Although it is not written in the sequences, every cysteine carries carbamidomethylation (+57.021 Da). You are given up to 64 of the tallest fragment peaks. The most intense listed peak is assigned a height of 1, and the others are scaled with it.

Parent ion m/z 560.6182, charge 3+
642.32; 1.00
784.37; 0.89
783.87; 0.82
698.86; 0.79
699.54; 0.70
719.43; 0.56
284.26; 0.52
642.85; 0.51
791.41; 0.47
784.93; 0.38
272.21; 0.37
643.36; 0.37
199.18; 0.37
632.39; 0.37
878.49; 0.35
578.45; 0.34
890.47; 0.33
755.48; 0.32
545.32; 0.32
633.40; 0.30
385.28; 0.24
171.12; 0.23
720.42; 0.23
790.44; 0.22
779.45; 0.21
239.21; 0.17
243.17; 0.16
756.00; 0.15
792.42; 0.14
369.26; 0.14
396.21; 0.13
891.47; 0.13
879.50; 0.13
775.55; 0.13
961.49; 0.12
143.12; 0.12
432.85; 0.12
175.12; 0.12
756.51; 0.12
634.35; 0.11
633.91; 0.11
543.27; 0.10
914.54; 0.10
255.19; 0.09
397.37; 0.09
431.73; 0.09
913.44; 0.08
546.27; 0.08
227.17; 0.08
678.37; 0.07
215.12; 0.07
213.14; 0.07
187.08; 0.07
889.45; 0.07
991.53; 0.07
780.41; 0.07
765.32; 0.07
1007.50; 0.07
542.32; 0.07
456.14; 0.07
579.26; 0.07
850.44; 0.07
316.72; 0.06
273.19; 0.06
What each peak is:
m/z 175.12: y1 +R
m/z 272.21: y2 +P
m/z 385.28: y3 +I
m/z 545.32: y4 +C
m/z 632.39: y5 +S
m/z 316.72: y5++
m/z 719.43: y6 +S
m/z 790.44: y7 +A
m/z 889.45: y8 +V
m/z 578.45: y10++ +ED[Cation:Na]
m/z 642.32: y11++ +Q
m/z 698.86: y12++ +I
m/z 755.48: y13++ +L
m/z 784.37: y14++ +G
m/z 171.12: b2 +LG
m/z 284.26: b3 +L
m/z 791.41: b7
m/z 890.47: b8 +V
m/z 961.49: b9 +A
m/z 255.19: y2-NH3
m/z 143.12: a2
m/z 546.27: y4 13C
m/z 720.42: y6 13C
m/z 792.42: b7 13C
m/z 891.47: b8 13C
Ranking:
1. LGLIQEDVASSCIPR with a sodium ion in place of a proton (+21.982 Da) (unlocalised) (90%)
Protein match: Serine/arginine repetitive matrix protein 2 (Srrm2, Q8BTI8) | Protein's organism: Mus musculus | Neutral mass: 1678.833 Da

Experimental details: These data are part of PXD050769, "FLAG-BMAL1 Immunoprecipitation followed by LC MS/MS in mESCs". Species of origin: Mus musculus. Recorded for this sample: strain: embryonic stem cells; material: nuclear extract; genotype: FLAG-BMAL1 expressing; treatment: anti-FLAG immunoprecipitation; extract: anti-FLAG pull-down, on-bead tryptic digest. The digesting enzyme was trypsin. These are HCD spectra acquired on LTQ Orbitrap. Expect fragment mass errors of up to 0.5 m/z.